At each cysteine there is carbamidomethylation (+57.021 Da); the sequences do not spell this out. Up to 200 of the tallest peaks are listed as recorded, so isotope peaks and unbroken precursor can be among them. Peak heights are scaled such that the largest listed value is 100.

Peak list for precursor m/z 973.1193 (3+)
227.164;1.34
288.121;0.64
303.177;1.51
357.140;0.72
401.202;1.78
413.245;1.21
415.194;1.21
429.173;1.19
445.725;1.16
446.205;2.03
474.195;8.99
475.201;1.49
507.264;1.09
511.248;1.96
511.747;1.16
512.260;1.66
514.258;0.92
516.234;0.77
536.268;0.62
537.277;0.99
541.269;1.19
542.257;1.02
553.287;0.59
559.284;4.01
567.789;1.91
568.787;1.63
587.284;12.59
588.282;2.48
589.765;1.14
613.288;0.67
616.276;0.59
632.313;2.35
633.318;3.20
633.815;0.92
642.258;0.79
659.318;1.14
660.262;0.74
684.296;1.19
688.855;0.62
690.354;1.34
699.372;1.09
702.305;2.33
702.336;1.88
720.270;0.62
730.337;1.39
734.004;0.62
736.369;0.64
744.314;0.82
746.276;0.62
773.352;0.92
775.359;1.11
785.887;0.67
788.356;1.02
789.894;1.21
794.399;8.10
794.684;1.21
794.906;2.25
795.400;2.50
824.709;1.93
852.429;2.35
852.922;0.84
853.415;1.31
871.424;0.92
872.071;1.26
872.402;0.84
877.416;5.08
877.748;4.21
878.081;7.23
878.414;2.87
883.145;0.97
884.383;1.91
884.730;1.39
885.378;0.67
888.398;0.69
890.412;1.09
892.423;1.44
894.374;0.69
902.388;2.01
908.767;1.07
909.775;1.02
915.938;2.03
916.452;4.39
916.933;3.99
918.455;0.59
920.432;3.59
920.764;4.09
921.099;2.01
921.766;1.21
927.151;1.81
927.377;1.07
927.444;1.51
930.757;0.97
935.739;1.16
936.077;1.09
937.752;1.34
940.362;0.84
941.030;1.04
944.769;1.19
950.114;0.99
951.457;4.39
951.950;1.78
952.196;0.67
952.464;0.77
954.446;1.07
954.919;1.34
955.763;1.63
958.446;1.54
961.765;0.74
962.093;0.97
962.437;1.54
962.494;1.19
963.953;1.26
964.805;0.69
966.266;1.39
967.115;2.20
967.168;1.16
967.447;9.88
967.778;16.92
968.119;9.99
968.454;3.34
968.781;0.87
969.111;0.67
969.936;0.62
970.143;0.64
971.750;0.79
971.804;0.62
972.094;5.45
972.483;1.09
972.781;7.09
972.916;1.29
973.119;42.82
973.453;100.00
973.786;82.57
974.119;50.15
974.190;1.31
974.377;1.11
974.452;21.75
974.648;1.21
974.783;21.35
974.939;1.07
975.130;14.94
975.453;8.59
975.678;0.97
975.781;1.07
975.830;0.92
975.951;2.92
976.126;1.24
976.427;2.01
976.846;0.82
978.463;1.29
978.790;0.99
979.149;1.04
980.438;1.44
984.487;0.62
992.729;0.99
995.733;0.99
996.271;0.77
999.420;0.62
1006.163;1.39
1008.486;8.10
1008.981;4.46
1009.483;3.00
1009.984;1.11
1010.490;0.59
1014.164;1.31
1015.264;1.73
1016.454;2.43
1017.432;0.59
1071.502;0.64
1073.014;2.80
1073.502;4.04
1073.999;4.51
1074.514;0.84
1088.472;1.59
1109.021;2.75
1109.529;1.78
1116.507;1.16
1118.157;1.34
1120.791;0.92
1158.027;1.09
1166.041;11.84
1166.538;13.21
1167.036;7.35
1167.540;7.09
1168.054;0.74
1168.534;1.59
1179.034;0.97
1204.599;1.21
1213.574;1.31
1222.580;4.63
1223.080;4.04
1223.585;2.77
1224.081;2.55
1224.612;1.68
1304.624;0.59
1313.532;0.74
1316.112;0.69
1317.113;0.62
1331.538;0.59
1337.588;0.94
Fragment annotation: 536.268 y4 | 511.248 y8^2+ | 567.789 y9^2+ | 632.313 y10^2+ | 688.855 y11^2+ | 794.399 y13^2+ | 915.938 y15^2+ | 951.457 y16^2+ | 1008.486 y17^2+ | 1073.014 y18^2+ | 1166.041 y20^2+ | 1222.580 y21^2+ | 877.416 y22^3+ | 920.432 y23^3+ | 288.121 b3 | 474.195 b4 | 587.284 b5 | 702.305 b6 | 773.352 b7 | 902.388 b8 | 1337.588 b23^2+ | 559.284 y9-NH3^2+ | 785.887 y13-NH3^2+ | 1213.574 y21-H2O^2+ | 684.296 b6-H2O | 884.383 b8-H2O | 999.420 b9-NH3 | 1313.532 b12-NH3 | 446.205 a4 | 967.115 prec-H2O^3+ | 967.447 prec-NH3^3+ | 973.119 prec^3+ | 415.194 int(WID) | 429.173 int(NAQD) | 475.201 b4 isotope | 511.747 y8^2+ isotope | 588.282 b5 isotope | 794.906 y13^2+ isotope | 877.748 y22^3+ isotope | 878.081 y22^3+ 2nd isotope | 878.414 y22^3+ 3rd isotope | 920.764 y23^3+ isotope | 921.099 y23^3+ 2nd isotope | 967.778 prec-NH3^3+ isotope | 968.119 prec-NH3^3+ 2nd isotope | 968.454 prec-NH3^3+ 3rd isotope | 973.453 prec^3+ isotope | 973.786 prec^3+ 2nd isotope | 974.119 prec^3+ 3rd isotope | 1008.981 y17^2+ isotope | 1009.483 y17^2+ 2nd isotope | 1009.984 y17^2+ 3rd isotope | 1166.538 y20^2+ isotope | 1167.036 y20^2+ 2nd isotope | 1167.540 y20^2+ 3rd isotope | 1223.080 y21^2+ isotope | 1223.585 y21^2+ 2nd isotope | 1224.081 y21^2+ 3rd isotope
Proposed sequence: ASEWIDAENAQDPNIELDQNKEYPK
Certainty: 99%
PTMs: none
Molecular formula: C126H189N33O47
Mass error: -1.8 ppm
Cleavages seen: 16 of 24

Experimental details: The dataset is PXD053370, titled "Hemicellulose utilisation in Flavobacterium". Origin (species): Flavobacterium sp. F52. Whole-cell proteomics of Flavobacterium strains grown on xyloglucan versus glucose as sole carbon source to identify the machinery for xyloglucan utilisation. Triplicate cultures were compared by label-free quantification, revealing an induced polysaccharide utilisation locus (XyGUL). Cultures harvested at mid-late growth, lysed by boiling in LDS buffer, single SDS-PAGE gel band excised, reduced/alkylated, trypsin digested; nanoLC-ESI-MS/MS on Orbitrap Fusion, 60 min gradient, 25 cm column; MaxQuant LFQ. Conditions of this sample: strain: DSM2064 (UW101); material: whole cells; medium: minimal A medium with xyloglucan. The proteins were cleaved with trypsin. Measured on Orbitrap Fusion.